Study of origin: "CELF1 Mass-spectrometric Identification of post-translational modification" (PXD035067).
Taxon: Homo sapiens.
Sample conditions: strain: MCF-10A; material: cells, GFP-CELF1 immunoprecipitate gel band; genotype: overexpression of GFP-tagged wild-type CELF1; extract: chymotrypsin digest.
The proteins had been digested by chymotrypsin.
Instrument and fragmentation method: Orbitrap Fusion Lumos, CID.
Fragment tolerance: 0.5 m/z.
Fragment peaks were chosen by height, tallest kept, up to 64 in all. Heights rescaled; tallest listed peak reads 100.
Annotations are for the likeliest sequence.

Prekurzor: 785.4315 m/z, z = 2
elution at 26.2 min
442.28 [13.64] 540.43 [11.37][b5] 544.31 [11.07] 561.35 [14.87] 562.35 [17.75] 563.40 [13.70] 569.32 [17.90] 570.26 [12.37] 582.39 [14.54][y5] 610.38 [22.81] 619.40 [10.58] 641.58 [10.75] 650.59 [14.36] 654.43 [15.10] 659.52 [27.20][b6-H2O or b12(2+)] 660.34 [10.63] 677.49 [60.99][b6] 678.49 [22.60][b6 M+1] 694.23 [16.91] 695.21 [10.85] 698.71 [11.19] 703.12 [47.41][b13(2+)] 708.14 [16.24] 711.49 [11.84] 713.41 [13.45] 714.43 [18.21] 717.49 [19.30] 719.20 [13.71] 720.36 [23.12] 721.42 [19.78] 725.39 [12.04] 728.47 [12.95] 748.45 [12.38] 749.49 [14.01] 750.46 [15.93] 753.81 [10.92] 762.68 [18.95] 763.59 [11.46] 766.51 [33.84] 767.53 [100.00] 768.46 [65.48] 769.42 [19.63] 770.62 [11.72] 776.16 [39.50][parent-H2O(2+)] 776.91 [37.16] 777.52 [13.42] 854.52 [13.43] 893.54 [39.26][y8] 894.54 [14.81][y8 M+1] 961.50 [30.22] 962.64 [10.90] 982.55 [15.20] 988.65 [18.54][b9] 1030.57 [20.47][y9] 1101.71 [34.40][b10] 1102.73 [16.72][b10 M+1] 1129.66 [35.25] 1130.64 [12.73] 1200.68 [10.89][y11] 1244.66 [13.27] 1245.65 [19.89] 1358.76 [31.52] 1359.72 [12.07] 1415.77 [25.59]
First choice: LQKGIHPTIISESF (0.99)
Elemental formula: C72H116N18O21; Theoretical neutral mass: 1568.8562 Da; Mass error: -5.0 ppm; Matched intensity: 28%; Backbone bonds with an ion: 6 of 13; Protein's organism: Homo sapiens; Measured neutral mass: 1568.848 Da